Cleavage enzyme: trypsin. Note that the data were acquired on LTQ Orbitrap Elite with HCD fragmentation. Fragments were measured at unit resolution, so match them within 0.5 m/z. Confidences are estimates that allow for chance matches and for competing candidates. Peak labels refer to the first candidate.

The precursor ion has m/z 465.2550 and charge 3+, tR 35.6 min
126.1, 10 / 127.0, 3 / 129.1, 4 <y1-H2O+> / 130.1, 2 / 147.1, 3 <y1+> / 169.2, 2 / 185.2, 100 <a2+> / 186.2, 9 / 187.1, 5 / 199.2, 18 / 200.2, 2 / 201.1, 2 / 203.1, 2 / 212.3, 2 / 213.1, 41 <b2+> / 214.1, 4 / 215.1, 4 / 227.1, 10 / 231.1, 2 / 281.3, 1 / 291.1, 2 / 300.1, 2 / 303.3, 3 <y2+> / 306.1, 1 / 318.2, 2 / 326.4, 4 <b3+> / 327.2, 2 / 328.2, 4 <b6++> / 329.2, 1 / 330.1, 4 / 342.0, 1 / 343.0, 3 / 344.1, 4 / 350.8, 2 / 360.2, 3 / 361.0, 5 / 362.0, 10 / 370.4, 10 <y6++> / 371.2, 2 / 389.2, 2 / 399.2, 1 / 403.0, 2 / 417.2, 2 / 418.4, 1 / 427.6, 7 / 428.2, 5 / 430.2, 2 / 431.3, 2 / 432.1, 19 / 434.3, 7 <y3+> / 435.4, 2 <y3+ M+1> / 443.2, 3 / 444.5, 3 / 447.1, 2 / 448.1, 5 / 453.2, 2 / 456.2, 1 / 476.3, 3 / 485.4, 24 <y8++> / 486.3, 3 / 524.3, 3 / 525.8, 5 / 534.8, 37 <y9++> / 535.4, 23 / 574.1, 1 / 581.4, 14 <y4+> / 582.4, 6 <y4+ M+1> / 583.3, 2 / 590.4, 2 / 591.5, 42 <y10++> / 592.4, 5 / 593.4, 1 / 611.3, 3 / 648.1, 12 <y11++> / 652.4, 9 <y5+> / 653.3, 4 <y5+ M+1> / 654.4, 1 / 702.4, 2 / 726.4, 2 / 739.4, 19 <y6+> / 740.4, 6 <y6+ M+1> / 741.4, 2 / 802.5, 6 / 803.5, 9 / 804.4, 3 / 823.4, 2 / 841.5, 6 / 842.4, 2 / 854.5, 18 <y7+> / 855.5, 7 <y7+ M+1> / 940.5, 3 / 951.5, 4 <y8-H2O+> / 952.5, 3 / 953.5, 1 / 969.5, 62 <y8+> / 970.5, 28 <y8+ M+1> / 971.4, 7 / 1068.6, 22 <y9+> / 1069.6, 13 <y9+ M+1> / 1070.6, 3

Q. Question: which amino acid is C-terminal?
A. It is lysine (K).

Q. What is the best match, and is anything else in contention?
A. VLIVDDSAFMRK
Assignment confidence: 0.99

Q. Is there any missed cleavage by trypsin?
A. Total missed: 1 (after R11).

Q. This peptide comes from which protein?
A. Protein-glutamate methylesterase/protein-glutamine glutaminase (cheB, B8I3N1, Ruminiclostridium cellulolyticum), residues 13 to 24.

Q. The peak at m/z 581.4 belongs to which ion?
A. The ion y4+ gives the peak at m/z 581.4; it corresponds to the last 4 residues (FMRK), charge 1+.

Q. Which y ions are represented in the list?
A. y1, y2, y3, y4, y5, y6, y7, y8, y9, y10 and y11.